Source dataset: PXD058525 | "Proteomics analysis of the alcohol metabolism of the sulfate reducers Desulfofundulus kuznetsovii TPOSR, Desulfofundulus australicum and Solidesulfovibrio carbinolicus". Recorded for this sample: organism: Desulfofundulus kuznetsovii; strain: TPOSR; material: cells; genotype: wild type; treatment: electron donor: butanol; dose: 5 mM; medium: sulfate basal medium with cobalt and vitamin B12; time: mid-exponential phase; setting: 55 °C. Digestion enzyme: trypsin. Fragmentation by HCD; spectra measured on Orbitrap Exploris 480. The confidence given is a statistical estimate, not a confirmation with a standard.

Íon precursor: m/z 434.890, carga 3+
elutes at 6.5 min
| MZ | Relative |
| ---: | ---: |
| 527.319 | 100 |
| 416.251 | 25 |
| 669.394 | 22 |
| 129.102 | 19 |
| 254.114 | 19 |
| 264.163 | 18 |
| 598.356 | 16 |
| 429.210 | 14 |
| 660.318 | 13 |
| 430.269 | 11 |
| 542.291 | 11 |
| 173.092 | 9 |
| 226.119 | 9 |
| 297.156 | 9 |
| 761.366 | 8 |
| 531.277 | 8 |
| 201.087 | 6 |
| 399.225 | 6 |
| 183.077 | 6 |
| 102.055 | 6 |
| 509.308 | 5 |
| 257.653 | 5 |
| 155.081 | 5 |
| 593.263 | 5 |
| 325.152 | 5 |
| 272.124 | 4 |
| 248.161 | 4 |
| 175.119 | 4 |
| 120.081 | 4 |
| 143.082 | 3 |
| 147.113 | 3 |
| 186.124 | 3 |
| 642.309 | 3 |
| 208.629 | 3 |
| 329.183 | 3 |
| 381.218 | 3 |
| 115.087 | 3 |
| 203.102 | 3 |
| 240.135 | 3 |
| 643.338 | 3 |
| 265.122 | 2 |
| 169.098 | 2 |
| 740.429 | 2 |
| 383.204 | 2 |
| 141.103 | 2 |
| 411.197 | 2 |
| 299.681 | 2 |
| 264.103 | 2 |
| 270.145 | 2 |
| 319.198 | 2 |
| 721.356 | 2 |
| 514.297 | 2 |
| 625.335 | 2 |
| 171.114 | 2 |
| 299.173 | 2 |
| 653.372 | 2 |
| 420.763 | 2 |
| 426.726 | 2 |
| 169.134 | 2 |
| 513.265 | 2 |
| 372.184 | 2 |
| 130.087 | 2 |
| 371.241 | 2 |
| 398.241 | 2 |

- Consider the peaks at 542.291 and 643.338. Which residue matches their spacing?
  The gap amounts to 101.047; the matching residue is threonine (T) at residue mass 101.048.

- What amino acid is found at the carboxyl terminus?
  That is lysine (K).

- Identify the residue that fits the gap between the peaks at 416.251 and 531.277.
  The gap comes to 115.026. The residue that fits is aspartate (D), residue mass 115.027.

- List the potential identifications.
  GKAGDITEDPATK
P(correct): 99%

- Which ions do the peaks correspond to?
  E immonium 102.055 | b3-H2O++ 120.081 | y1-H2O 129.102 | y1-NH3 130.087 | y1 147.113 | b2-NH3 169.098 | b2 186.124 | y4++ 208.629 | b3-NH3 240.135 | y2 248.161 | PAT internal 270.145 | b4-NH3 297.156 | y3 319.198 | y7-H2O++ 372.184 | y4-H2O 398.241 | y4-NH3 399.225 | b5-H2O 411.197 | y4 416.251 | b5 429.210 | y5-H2O 513.265 | a6 514.297 | y5 531.277 | b6 542.291 | b7-H2O 625.335 | y6-H2O 642.309 | b7 643.338 | y6 660.318 | y7 761.366

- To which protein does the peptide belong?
  Quinone-modifying oxidoreductase subunit QmoA (SAMN02745219_03059, A0A1M6L541, Desulfofundulus thermosubterraneus), residues 312 to 324.

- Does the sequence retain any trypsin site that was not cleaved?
  1 left uncut: after K2.

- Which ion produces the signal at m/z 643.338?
  mz=643.338; ion=b7; description=the first 7 residues (GKAGDIT), charge 1+

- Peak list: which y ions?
  y1, y2, y3, y4, y5, y6 and y7.